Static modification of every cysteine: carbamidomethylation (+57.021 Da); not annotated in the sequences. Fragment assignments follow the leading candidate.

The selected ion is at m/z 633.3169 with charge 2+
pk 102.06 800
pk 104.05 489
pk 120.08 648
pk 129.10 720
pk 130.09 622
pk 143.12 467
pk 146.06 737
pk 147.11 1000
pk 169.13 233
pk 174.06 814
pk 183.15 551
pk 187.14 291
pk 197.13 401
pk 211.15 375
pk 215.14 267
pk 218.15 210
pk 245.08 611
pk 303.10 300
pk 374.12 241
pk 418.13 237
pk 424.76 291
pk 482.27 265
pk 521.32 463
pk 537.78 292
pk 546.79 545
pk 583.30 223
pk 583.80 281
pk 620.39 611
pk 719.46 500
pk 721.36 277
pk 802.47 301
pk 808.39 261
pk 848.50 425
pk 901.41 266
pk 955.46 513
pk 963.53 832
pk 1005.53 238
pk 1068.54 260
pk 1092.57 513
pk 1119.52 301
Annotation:
  102.06 imm. E
  104.05 imm. M
  120.08 imm. F
  129.10 y(1)-H2O
  130.09 y(1)-NH3
  146.06 a(1)
  147.11 y(1)
  174.06 b(1)
  218.15 y(2)
  245.08 internal-ED
  303.10 b(2)
  374.12 internal-EDE
  418.13 b(3)
  424.76 y(7)++
  482.27 y(8)++
  521.32 y(4)
  537.78 y(9)-H2O++
  546.79 y(9)++
  620.39 y(5)
  719.46 y(6)
  848.50 y(7)
  901.41 b(7)
  963.53 y(8)
  1092.57 y(9)
  1119.52 b(9)
Shortlist:
#1 (+42.01)-MEDEVVRFAK, 99%
PTMs: acetylation on the N-terminus
Precursor error: +5.6 ppm
Cleavages seen: 9 of 9
Order not fixed by the main ion series: none

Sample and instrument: The sample was taken from Homo sapiens. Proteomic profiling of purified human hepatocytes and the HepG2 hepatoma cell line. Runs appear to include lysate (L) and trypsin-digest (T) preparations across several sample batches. Recorded for this sample: method: Q Exactive, LC-MS/MS. Digestion was done with trypsin. Fragmentation by HCD.